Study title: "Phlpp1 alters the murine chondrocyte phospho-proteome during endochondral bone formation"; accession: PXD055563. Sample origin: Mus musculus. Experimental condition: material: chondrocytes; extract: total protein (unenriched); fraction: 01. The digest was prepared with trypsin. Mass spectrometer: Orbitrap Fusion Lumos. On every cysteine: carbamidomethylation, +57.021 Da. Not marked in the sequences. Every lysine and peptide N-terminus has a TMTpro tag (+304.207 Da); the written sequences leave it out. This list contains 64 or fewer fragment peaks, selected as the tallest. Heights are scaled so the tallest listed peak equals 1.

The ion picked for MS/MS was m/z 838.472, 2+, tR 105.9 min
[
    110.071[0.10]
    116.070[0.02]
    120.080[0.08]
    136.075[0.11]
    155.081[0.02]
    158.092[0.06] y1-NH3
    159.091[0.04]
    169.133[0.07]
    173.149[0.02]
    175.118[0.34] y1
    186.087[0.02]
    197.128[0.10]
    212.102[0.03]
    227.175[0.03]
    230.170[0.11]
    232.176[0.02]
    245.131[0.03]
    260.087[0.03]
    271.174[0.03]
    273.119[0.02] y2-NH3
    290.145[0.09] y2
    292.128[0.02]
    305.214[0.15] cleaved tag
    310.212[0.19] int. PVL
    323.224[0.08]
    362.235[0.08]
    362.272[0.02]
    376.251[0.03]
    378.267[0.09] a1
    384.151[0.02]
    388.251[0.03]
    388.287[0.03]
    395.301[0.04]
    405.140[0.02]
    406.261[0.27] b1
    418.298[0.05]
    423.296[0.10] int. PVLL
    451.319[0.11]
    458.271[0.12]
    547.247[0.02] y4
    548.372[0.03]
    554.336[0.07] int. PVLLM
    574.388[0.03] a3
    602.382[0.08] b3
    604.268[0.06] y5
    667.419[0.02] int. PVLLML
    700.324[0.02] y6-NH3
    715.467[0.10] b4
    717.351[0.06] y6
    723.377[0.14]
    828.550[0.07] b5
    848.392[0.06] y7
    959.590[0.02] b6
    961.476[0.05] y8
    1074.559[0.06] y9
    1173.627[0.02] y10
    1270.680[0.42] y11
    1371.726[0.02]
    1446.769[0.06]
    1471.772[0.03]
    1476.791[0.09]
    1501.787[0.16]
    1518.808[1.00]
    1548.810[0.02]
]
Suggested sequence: TPVLLMLGQEDR
Confidence: firm, 99%
PTMs: only the fixed ones; Molecular formula: C67[13C]7H127N17[15N]2O22S; Calculated mass: 1674.9299 Da; Bonds covered: 10 of 11; Taxon: Mus musculus; Neutral mass: 1674.929 Da